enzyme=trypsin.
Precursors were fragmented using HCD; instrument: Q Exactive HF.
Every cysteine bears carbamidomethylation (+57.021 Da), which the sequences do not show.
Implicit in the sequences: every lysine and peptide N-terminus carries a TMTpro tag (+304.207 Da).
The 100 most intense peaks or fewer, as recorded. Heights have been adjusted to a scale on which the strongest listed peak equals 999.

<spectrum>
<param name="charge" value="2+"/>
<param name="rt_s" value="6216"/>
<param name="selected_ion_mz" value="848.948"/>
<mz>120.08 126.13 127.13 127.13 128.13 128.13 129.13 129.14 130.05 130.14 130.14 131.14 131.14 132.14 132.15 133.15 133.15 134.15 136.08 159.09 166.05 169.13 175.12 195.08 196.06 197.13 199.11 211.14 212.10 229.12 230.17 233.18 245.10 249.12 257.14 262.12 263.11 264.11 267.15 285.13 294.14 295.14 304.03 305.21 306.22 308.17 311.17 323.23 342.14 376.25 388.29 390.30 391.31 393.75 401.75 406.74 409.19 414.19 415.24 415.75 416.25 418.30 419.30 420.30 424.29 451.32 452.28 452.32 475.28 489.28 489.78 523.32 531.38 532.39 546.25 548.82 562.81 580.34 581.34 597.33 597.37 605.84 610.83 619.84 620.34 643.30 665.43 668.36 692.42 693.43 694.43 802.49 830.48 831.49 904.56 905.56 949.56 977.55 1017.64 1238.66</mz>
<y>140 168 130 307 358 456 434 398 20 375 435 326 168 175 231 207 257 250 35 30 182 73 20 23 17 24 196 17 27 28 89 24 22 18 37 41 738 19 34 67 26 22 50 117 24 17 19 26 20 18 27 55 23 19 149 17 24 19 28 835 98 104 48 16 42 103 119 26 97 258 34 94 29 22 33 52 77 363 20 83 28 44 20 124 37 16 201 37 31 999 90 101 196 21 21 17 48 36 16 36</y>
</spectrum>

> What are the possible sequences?
FAGLHFFNPVPM(ox)
Probability: 99%
Next best: none

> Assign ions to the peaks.
120.08 is F immonium | 126.13 is tag reporter | 127.13 is tag reporter | 127.13 is tag reporter | 128.13 is tag reporter | 128.13 is tag reporter | 129.13 is tag reporter | 129.14 is tag reporter | 130.14 is tag reporter | 130.14 is tag reporter | 131.14 is tag reporter | 131.14 is tag reporter | 132.14 is tag reporter | 132.15 is tag reporter | 133.15 is tag reporter | 133.15 is tag reporter | 134.15 is tag reporter | 166.05 is y1 | 169.13 is internal-PV-CO | 197.13 is internal-PV | 199.11 is y2-CH4SO | 212.10 is internal-NP | 245.10 is y2-H2O | 257.14 is internal-HF-CO | 262.12 is internal-FN | 263.11 is y2 | 264.11 is y2 isotope | 267.15 is internal-FF-CO | 285.13 is internal-HF | 295.14 is internal-FF | 305.21 is tag ion | 306.22 is tag ion isotope | 308.17 is internal-GLH | 311.17 is internal-NPV | 409.19 is internal-FFN | 424.29 is a1 | 452.28 is b1 | 489.28 is b6++ | 489.78 is b6++ isotope | 523.32 is b2 | 546.25 is internal-HFFN | 562.81 is b7++ | 580.34 is b3 | 581.34 is b3 isotope | 610.83 is b8-H2O++ | 619.84 is b8++ | 620.34 is b8++ isotope | 665.43 is a4 | 668.36 is b9++ | 693.43 is b4 | 694.43 is b4 isotope | 802.49 is a5 | 830.48 is b5 | 831.49 is b5 isotope | 949.56 is a6 | 977.55 is b6 | 1238.66 is b8

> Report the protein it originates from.
Hydroxyacyl-coenzyme A dehydrogenase, mitochondrial (Hadh, Q9WVK7), residues 166 to 177; number of other genes with the same peptide: 1.

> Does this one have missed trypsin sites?
There are none.